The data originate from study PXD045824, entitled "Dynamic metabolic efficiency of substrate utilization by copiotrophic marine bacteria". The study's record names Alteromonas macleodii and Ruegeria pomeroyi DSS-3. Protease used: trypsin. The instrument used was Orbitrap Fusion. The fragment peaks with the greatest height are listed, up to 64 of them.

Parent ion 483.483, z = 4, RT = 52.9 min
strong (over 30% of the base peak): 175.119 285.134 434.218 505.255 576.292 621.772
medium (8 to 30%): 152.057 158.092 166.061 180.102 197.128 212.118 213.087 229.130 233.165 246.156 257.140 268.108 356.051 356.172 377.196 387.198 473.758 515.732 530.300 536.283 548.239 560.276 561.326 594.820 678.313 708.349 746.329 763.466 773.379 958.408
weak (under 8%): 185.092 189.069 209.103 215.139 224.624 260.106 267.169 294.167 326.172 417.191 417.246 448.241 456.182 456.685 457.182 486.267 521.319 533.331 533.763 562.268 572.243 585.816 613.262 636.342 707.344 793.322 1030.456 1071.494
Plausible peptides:
1) FHASETKNDPDLAAGMAR 99%
Modifications: none; Intensity explained: 63%; Backbone bonds with an ion: 11 of 17; Organism: Ruegeria pomeroyi; Precursor neutral mass: 1929.903 Da
Fragment matches:
| m/z | ion |
|---|---|
| 158.092 | y1-NH3 |
| 175.119 | y1 |
| 185.092 | DP-CO internal |
| 189.069 | GM internal |
| 209.103 | HA internal |
| 213.087 | DP internal |
| 229.130 | y2-NH3 |
| 246.156 | y2 |
| 257.140 | a2 |
| 260.106 | AGM internal |
| 285.134 | b2 |
| 326.172 | PDL internal |
| 356.172 | b3 |
| 377.196 | y3 |
| 417.191 | y4-NH3 |
| 434.218 | y4 |
| 505.255 | y5 |
| 515.732 | b9(2+) |
| 572.243 | b5 |
| 576.292 | y6 |
| 613.262 | b11-NH3(2+) |
| 621.772 | b11(2+) |
| 678.313 | b12(2+) |
| 1030.456 | b9 |